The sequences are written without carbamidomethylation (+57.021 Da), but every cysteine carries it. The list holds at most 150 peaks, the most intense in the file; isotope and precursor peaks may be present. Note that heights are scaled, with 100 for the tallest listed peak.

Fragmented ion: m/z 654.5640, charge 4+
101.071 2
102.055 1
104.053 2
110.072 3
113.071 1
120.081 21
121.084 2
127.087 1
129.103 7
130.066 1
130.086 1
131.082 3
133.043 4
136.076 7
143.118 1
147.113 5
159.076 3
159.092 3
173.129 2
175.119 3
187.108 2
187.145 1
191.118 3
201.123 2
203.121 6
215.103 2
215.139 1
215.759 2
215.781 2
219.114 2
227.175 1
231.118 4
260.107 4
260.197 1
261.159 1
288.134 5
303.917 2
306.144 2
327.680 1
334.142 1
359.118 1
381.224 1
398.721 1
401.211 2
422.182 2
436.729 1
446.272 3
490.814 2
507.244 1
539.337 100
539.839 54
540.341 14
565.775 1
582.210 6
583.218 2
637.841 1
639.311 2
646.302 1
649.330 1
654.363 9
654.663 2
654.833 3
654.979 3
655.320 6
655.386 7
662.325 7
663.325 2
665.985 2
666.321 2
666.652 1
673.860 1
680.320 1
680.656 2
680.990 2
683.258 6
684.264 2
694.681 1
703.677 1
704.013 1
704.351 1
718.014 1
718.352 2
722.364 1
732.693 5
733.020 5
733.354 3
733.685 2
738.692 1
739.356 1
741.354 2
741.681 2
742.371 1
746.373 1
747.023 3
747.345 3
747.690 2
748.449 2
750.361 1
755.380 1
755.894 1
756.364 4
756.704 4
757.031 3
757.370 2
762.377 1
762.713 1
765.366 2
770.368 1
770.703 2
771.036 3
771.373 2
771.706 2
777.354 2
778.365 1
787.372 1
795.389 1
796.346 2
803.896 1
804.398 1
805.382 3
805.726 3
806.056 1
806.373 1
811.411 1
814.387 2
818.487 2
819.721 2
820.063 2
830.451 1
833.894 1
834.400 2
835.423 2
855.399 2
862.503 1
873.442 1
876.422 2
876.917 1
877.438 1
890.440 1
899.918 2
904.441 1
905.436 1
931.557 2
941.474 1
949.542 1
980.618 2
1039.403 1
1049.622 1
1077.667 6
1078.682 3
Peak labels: no assignments
First choice: unassigned
Precursor neutral mass: 2614.227 Da

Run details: Organism(s): Mus musculus. Sample details: genotype: wild type; health: healthy. Protease used: trypsin. Fragment spectra were generated by HCD and measured on Q Exactive HF-X.